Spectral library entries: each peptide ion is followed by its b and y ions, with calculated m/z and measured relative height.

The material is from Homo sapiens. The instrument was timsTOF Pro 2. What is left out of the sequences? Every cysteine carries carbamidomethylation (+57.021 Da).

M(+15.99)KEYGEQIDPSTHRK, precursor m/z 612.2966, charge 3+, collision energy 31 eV
440.27	57	y(3)
477.26	50	y(8)²⁺
541.32	87	y(4)
625.27	60	b(5)
628.35	100	y(5)
634.32	82	y(11)²⁺
725.41	78	y(6)
754.31	23	b(6)
780.38	44	y(13)²⁺
844.42	74	y(14)²⁺
882.37	61	b(7)
995.45	45	b(8)
1110.48	70	b(9)

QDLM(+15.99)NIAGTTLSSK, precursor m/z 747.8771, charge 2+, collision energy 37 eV
234.14	48	y(2)
357.18	49	b(3)
434.26	98	y(4)
504.21	50	b(4)
535.31	24	y(5)
636.36	79	y(6)
693.38	75	y(7)
731.34	94	b(6)
764.41	100	y(8)
802.38	52	b(7)
859.40	33	b(8)
877.50	44	y(9)
960.45	59	b(9)
991.54	59	y(10)
1138.58	52	y(11)
1251.66	50	y(12)
1348.64	37	b(13)

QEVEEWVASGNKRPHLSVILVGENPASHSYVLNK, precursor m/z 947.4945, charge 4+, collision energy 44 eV
258.11	40	b(2)
486.22	48	b(4)
558.30	55	y(10)²⁺
615.26	34	b(5)
615.32	55	y(11)²⁺
723.40	25	y(6)
757.88	52	y(14)²⁺
801.34	40	b(6)
947.49	100	y(8)
1018.53	35	y(9)
1115.58	57	y(10)
1137.11	64	b(20)²⁺
1186.64	56	b(21)²⁺
1279.67	33	b(23)²⁺
1336.69	4	b(24)²⁺
1415.69	47	y(13)
1493.81	44	y(28)²⁺

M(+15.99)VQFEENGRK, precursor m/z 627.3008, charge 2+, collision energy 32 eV
247.11	84	b(2)
375.17	100	b(3)
603.32	62	y(5)
732.36	60	y(6)
879.43	91	y(7)
1007.49	88	y(8)
1106.56	46	y(9)

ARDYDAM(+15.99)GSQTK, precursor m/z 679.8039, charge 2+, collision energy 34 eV
376.22	100	y(3)
621.26	57	b(5)
692.30	30	b(6)
738.35	61	y(7)
839.34	65	b(7)

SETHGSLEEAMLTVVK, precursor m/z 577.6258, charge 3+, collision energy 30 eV
246.18	18	y(2)
345.25	18	y(3)
345.71	2	y(6)²⁺
381.23	22	y(7)²⁺
421.19	33	b(8)²⁺
446.30	55	y(4)
455.19	19	b(4)
485.71	61	b(9)²⁺
512.21	17	b(5)
521.23	22	b(10)²⁺
559.38	100	y(5)
586.75	12	b(11)²⁺
599.24	58	b(6)
643.29	18	b(12)²⁺
690.42	67	y(6)
712.33	32	b(7)
757.90	13	y(14)²⁺
761.46	26	y(7)
841.37	36	b(8)
890.50	22	y(8)
970.41	20	b(9)
1019.54	10	y(9)
1041.45	27	b(10)
1172.49	12	b(11)

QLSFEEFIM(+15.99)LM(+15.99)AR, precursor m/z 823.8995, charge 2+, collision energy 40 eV
242.15	61	b(2)
329.18	75	b(3)
393.19	52	y(3)
506.28	73	y(4)
605.29	52	b(5)
653.31	100	y(5)
734.34	43	b(6)
766.40	31	y(6)
881.40	46	b(7)
913.46	46	y(7)
1042.51	43	y(8)
1171.55	32	y(9)
1318.62	53	y(10)
1405.65	57	y(11)

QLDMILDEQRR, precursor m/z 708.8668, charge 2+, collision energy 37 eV
459.28	33	y(3)
488.22	45	b(4)
588.32	68	y(4)
714.39	25	b(6)
816.43	100	y(6)

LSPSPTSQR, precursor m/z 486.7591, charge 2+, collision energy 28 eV
385.21	16	b(4)
390.21	10	y(3)
491.26	17	y(4)
588.31	100	y(5)
675.34	35	y(6)
772.39	69	y(7)
798.40	8	b(8)
859.43	11	y(8)

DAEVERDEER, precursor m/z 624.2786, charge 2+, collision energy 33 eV
304.16	98	y(2)
433.20	64	y(3)
548.23	65	y(4)
700.33	85	b(6)
815.35	100	b(7)
833.37	22	y(6)
944.40	49	b(8)
1073.44	85	b(9)

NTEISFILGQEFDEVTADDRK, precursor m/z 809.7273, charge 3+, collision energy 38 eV
216.10	42	b(2)
303.21	83	y(2)
345.14	69	b(3)
458.22	45	b(4)
533.27	43	y(4)
604.30	36	y(5)
662.80	54	y(11)²⁺
692.32	42	b(6)
705.35	28	y(6)
755.34	100	y(13)²⁺
804.42	40	y(7)
805.41	54	b(7)
811.89	53	y(14)²⁺
868.43	41	y(15)²⁺
918.49	63	b(8)
933.46	28	y(8)
941.96	52	y(16)²⁺
985.48	45	y(17)²⁺
1042.02	35	y(18)²⁺
1048.49	30	y(9)
1106.54	42	y(19)²⁺
1195.56	23	y(10)
1324.60	21	y(11)
1509.68	48	y(13)

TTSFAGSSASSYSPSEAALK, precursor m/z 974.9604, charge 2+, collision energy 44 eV
437.20	100	b(4)
508.24	54	b(5)
531.31	99	y(5)
715.40	69	y(7)
739.33	89	b(8)
802.43	47	y(8)
810.36	70	b(9)
965.49	61	y(9)
984.43	90	b(11)
1052.53	74	y(10)
1139.56	74	y(11)
1210.59	59	y(12)
1297.63	41	y(13)
1384.66	60	y(14)
1441.68	64	y(15)

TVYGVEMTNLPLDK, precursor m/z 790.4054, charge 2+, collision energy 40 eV
421.21	100	b(4)
472.28	70	y(4)
520.28	55	b(5)
800.45	36	y(7)
931.49	73	y(8)
1060.53	62	y(9)
1159.60	54	y(10)
1216.62	30	y(11)
1379.69	28	y(12)